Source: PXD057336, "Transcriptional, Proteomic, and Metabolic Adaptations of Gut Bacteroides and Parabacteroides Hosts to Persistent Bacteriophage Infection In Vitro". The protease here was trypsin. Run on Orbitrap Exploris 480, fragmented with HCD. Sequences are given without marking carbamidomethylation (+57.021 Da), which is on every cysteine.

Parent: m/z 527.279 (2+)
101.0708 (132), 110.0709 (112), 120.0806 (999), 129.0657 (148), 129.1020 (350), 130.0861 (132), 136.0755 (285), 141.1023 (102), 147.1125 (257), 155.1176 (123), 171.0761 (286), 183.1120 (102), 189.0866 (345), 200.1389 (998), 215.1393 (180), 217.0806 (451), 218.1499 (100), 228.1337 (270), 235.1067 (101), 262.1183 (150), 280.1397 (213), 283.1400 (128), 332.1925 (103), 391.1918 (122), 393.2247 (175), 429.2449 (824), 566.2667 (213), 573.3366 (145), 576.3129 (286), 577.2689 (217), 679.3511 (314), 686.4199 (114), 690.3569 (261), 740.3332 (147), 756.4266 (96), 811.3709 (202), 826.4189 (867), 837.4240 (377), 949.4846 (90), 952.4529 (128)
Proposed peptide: NIFINNYR (very likely)
Mods: none
Chemical formula: C48H72N14O13
Explained intensity: 37%
Cleavages seen: 3 of 7
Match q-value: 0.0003
Residues whose order the peaks leave open: N1-I2, N5-R8
Annotation: 120.0806 imm F, 136.0755 imm Y, 200.1389 a2, 228.1337 b2, 566.2667 y4, 679.3511 y5, 826.4189 y6
Looks chimeric with: TDFNFPGQK (2+, m/z 527.25): 147.1125 y1, 217.0806 b2, 332.1925 y3, 429.2449 y4, 576.3129 y5, 690.3569 y6, 837.4240 y7, 952.4529 y8